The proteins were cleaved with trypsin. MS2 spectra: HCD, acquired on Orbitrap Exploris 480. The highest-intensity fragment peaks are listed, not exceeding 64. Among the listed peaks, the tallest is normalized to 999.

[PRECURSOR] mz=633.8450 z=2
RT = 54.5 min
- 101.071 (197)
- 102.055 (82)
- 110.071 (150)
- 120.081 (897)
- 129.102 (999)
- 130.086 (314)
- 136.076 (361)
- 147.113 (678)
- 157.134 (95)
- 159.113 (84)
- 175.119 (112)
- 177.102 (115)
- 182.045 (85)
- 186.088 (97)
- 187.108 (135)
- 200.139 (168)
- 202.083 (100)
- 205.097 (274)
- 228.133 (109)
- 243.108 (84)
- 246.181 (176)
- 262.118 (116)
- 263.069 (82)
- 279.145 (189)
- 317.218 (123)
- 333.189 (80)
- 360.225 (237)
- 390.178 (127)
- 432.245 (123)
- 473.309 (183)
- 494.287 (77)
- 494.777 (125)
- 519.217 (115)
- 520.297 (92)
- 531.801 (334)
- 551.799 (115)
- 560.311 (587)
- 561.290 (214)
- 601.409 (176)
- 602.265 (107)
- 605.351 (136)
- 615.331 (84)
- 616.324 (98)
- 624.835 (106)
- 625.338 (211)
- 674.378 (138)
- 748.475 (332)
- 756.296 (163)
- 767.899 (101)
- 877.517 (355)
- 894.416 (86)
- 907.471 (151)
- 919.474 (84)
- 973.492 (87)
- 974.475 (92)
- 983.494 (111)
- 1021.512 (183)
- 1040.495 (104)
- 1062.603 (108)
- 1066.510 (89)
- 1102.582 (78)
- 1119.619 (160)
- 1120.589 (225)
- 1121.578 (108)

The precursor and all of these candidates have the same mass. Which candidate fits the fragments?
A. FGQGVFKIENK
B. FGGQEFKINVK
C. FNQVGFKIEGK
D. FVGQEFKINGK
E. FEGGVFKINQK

Final answer: B, FGGQEFKINVK.

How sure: 0.99
Interpreted peaks: Q immonium (101.07), E immonium (102.06), F immonium (120.08), y1-H2O (129.10), y1-NH3 (130.09), y1 (147.11), a2 (177.10), internal GQ (186.09), internal IN-CO (200.14), b2 (205.10), internal IN (228.13), internal GGQ (243.11), y2 (246.18), b3 (262.12), y3 (360.23), b4 (390.18), y4 (473.31), y8-H2O^2 (494.29), y8-NH3^2 (494.78), b5 (519.22), y9^2 (531.80), y10-NH3^2 (551.80), y10^2 (560.31), y5 (601.41), p-H2O^2 (624.84), p-NH3^2 (625.34), y6 (748.48), y7 (877.52), b8 (907.47), b9 (1021.51), y9 (1062.60), b10-H2O (1102.58), y10 (1119.62), b10 (1120.59)